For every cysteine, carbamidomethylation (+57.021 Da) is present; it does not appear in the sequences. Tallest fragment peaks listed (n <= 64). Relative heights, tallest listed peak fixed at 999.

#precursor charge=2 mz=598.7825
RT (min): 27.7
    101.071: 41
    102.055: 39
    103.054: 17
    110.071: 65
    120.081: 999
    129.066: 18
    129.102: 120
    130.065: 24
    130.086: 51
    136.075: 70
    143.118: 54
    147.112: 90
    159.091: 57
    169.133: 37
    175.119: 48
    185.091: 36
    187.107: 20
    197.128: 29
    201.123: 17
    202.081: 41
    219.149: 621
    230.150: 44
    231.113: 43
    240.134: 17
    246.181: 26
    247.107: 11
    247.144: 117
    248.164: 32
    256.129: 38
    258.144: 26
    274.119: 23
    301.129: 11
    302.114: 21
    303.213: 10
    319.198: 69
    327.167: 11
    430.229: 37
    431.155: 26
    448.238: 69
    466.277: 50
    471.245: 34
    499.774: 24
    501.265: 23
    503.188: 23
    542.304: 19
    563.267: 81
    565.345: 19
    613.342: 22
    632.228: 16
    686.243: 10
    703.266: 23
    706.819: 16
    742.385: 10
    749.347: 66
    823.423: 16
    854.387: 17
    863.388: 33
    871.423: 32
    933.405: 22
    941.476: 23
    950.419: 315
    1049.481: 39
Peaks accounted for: 147.112 is y(1), 248.164 is y(2), 319.198 is y(3), 448.238 is y(4), 563.267 is y(5), 749.347 is y(6), 863.388 is y(7), 950.419 is y(8), 1049.481 is y(9), 247.144 is b(2), 129.102 is y(1)-H2O, 130.086 is y(1)-NH3, 230.150 is y(2)-H2O, 430.229 is y(4)-H2O, 219.149 is a(2), 187.107 is VS internal, 202.081 is SN internal, 274.119 is WD-CO internal, 301.129 is NW internal, 302.114 is WD internal, 431.155 is WDE internal, 503.188 is SNWD internal, 102.055 is imm. E, 120.081 is imm. F, 159.091 is imm. W
Assignment: FVSNWDEATK
Confidence in the match: 99%
Mods: none; Formula: C54H77N13O18; Calculated monoisotopic mass: 1195.5510 Da; Matched intensity: 75%; Bond coverage: 9 of 9; Protein match: Ribosomal L1 domain-containing protein 1 (RSL1D1, O76021); Organism: Homo sapiens; Order taken from the database: none

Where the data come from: The sample was sourced from Homo sapiens. Experimental condition: run type: fraction series; strain: MHCC97H; material: cells; health: hepatocellular carcinoma; method: Q Exactive, data-dependent LC-MS/MS. MS2 fragmentation method: HCD.